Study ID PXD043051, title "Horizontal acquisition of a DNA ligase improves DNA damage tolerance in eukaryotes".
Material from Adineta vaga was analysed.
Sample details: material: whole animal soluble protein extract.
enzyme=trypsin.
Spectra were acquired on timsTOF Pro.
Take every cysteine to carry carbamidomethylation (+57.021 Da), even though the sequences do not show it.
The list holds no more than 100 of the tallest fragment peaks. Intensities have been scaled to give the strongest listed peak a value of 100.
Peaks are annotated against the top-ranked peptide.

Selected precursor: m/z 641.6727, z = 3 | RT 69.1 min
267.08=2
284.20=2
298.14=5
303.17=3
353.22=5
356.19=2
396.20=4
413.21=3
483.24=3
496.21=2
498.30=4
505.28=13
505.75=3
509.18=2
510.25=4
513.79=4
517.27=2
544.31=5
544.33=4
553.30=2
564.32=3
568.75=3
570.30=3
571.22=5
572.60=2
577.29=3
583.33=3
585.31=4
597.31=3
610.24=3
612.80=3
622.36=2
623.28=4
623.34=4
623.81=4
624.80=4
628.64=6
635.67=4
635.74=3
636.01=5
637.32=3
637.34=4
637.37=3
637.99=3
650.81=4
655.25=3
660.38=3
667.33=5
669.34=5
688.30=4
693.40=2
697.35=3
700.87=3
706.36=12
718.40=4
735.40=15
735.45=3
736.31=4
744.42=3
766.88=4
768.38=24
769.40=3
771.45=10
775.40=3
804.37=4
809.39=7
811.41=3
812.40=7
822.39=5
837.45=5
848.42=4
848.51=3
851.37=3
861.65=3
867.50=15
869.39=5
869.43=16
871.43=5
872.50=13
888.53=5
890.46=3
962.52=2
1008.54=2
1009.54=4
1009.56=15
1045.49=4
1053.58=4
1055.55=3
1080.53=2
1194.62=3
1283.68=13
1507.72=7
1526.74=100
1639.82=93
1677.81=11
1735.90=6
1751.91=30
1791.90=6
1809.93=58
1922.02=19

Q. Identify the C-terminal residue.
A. R, that is, arginine.

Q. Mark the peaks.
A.
- b3, 284.20
- y2, 303.17
- internal LNQ, 356.19
- y8^2, 505.28
- b9-H2O^2, 517.27
- b6-H2O, 623.34
- parent-H2O^3, 635.67
- y11-H2O^2, 697.35
- y11^2, 706.36
- y6, 771.45
- y13-H2O^2, 811.41
- y7, 872.50
- y8, 1009.56
- y12, 1526.74
- y13, 1639.82
- y14-NH3, 1735.90
- y15-H2O, 1791.90
- y15, 1809.93

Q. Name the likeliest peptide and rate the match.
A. LGILDECLHTLNQIQR, probability 99%

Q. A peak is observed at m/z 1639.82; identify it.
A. The peak at m/z 1639.82 is assigned to y13, which represents the last 13 residues (LDECLHTLNQIQR), charge 1+.

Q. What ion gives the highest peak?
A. At m/z 1526.74: y12, corresponding to the last 12 residues (DECLHTLNQIQR), charge 1+.

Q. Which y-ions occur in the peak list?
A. y2, y6, y7, y8, y11, y12, y13 and y15.